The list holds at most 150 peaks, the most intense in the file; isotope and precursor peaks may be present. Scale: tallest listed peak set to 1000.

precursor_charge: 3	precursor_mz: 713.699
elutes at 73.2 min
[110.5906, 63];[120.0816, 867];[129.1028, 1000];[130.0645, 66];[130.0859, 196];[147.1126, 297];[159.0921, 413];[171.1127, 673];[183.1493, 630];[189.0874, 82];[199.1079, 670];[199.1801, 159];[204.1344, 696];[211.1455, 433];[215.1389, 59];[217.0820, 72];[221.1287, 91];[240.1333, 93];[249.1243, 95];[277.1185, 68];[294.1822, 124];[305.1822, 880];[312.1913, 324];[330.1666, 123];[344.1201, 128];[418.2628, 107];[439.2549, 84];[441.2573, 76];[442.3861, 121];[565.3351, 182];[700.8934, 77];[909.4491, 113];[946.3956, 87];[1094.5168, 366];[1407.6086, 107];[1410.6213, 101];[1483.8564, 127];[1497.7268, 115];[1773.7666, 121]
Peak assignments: 129.1028 [y1-18] | 305.1822 [y3] | 120.0816 [imm(F)] | 204.1344 [y2] | 171.1127 [a2] | 199.1079 [b2] | 183.1493 [internal PL-28] | 211.1455 [internal PL] | 159.0921 [imm(W)] | 1094.5168 [y9] | 312.1913 [b3] | 147.1126 [y1] | 130.0859 [y1-17] | 565.3351 [y5] | 344.1201 [internal NND] | 294.1822 [b3-18] | 330.1666 [internal LDT] | 909.4491 [b15-17^2] | 418.2628 [y4] | 249.1243 [internal TF] | 221.1287 [internal TF-28] | 439.2549 [internal PLLD] | 189.0874 [internal DT-28] | 217.0820 [internal DT] | 277.1185 [internal FE] | 215.1389 [internal IT]
Proposed peptides:
#1 TPLLDTFEKWNNDFITGK	highly likely
Modifications: none
Molecular formula: C99H147N23O30
Observed mass: 2138.075 Da
Order not fixed by the main ion series: T1-P2, L4-K9, W10-D13

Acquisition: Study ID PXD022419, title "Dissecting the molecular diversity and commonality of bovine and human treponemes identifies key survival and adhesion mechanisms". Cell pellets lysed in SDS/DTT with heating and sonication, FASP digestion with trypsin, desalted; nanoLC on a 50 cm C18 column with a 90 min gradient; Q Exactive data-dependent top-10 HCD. Sample conditions: material: cell pellet. Protease for the digest: trypsin. Spectra from Q Exactive.